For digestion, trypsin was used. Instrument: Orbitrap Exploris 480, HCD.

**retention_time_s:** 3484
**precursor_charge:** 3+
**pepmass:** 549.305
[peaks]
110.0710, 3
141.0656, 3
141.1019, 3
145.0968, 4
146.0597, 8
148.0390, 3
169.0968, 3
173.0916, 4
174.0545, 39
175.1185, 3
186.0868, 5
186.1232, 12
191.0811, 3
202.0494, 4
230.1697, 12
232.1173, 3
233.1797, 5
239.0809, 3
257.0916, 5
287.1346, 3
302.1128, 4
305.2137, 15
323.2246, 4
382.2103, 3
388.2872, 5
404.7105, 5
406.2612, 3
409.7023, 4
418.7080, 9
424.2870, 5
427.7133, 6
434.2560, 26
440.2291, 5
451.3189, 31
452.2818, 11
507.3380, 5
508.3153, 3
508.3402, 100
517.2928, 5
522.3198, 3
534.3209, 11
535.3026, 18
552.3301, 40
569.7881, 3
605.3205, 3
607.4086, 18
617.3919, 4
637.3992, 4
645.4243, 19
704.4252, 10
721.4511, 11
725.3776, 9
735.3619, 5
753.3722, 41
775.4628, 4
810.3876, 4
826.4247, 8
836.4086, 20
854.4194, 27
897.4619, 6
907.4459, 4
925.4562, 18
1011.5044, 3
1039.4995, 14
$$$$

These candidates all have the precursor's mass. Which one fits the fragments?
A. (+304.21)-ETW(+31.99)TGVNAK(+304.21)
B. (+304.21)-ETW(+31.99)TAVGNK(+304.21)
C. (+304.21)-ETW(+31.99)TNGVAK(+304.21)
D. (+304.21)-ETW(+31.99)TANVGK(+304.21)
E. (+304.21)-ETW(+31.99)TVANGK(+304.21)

(+304.21)-ETW(+31.99)TANVGK(+304.21), candidate D.

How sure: probable, 90%
What each peak is: internal TA-CO (145.0968), internal TA (173.0916), internal AN (186.0868), internal TAN (287.1346), intact tag (305.2137), a1 (406.2612), b1 (434.2560), y1 (451.3189), y2 (508.3402), b2-H2O (517.2928), b2 (535.3026), y3 (607.4086), y4-NH3 (704.4252), y4 (721.4511), a3 (725.3776), b3-H2O (735.3619), b3 (753.3722), y5-NH3 (775.4628), a4 (826.4247), b4-H2O (836.4086), b4 (854.4194), a5 (897.4619), b5-H2O (907.4459), b5 (925.4562), a6 (1011.5044), b6 (1039.4995)